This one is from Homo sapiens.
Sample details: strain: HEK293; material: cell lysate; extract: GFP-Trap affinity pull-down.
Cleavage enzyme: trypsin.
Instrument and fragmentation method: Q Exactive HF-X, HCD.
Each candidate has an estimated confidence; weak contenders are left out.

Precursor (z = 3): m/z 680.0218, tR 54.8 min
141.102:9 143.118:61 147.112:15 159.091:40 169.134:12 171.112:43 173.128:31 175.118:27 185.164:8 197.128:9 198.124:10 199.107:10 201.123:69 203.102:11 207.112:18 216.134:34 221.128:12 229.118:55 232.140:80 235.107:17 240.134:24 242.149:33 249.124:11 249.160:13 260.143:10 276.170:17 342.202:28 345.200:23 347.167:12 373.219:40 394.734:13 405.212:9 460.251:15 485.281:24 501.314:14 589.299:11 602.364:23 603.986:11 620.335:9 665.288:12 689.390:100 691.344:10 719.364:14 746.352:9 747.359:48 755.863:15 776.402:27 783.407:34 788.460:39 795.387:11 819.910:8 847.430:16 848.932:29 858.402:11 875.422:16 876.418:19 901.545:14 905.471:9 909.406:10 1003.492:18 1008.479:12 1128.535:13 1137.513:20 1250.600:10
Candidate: DLIMKEDYELVSTKPTR
Conf.: very high
Modifications: none
Chemical formula: C89H148N22O30S
Intensity explained: 46%
Bond coverage: 13 of 16
From protein: Receptor-interacting serine/threonine-protein kinase 2 (RIPK2, O43353)
Location: 467-483
Species: Homo sapiens
Neutral mass: 2037.044 Da
Order not fixed by the main ion series: D1-L2, E6-Y8
Fragment ions:
141.102 9 n/a
143.118 61 n/a
147.112 15 n/a
159.091 40 n/a
169.134 12 n/a
171.112 43 internal PT-CO
173.128 31 n/a
175.118 27 y1
185.164 8 n/a
197.128 9 n/a
198.124 10 n/a
199.107 10 internal PT
201.123 69 a2
203.102 11 n/a
207.112 18 n/a
216.134 34 n/a
221.128 12 n/a
229.118 55 b2
232.140 80 n/a
235.107 17 n/a
240.134 24 n/a
242.149 33 n/a
249.124 11 n/a
249.160 13 n/a
260.143 10 internal MK
276.170 17 y2
342.202 28 b3
345.200 23 y6++
347.167 12 n/a
373.219 40 y3
394.734 13 y7++
405.212 9 n/a
460.251 15 n/a
485.281 24 n/a
501.314 14 y4
589.299 11 n/a
602.364 23 y5
603.986 11 y15+++
620.335 9 n/a
665.288 12 n/a
689.390 100 y6
691.344 10 n/a
719.364 14 y12++
746.352 9 n/a
747.359 48 n/a
755.863 15 n/a
776.402 27 n/a
783.407 34 y13++
788.460 39 y7
795.387 11 n/a
819.910 8 n/a
847.430 16 n/a
848.932 29 y14++
858.402 11 n/a
875.422 16 n/a
876.418 19 n/a
901.545 14 y8
905.471 9 y15++
909.406 10 n/a
1003.492 18 n/a
1008.479 12 b8
1128.535 13 n/a
1137.513 20 b9
1250.600 10 b10